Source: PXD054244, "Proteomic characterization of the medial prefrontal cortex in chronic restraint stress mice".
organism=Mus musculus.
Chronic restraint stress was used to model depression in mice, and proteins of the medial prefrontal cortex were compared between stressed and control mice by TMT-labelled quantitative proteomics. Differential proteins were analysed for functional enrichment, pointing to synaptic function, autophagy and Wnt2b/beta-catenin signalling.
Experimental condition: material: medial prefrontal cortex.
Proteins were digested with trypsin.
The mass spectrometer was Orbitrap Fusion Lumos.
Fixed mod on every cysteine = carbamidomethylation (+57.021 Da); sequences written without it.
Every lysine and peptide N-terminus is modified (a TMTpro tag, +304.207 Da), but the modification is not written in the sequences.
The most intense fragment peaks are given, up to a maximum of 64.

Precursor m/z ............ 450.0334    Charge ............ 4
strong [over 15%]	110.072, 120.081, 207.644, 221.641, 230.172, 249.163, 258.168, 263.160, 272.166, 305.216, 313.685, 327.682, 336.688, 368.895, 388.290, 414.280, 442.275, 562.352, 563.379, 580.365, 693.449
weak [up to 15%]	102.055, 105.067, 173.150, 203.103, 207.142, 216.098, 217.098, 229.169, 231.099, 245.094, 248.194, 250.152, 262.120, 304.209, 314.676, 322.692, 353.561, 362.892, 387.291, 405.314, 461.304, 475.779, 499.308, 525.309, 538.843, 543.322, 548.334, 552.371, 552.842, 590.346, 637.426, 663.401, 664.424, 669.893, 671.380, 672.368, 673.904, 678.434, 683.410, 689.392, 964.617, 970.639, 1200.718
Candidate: HTEKLEK (confidence 0.99)
Modified residues: only the fixed ones; Formula: C62[13C]21H140N14[15N]6O22; Error: +3.7 ppm; Intensity explained: 55%; Bond coverage: 6 of 6; From protein: Intermembrane lipid transfer protein VPS13A (Vps13a, Q5H8C4); Protein positions: 2566-2572; Protein's organism: Mus musculus; Order not fixed by the main ion series: none
Fragment matches: y2 = 580.365; y3 = 693.449; y4²⁺ = 563.379; y6²⁺ = 678.434; b1 = 442.275; b1²⁺ = 221.641; b2 = 543.322; b2²⁺ = 272.166; b3 = 672.368; b3²⁺ = 336.688; b4²⁺ = 552.842; b4³⁺ = 368.895; b6²⁺ = 673.904; y2-H2O = 562.352; b2-H2O = 525.309; b2-H2O²⁺ = 263.160; b3-H2O²⁺ = 327.682; b5-NH3 = 1200.718; a1 = 414.280; int TE-CO = 203.103; int TE = 231.099; int TEK = 663.401; imm(E) = 102.055; imm(H) = 110.072; tag ion = 305.216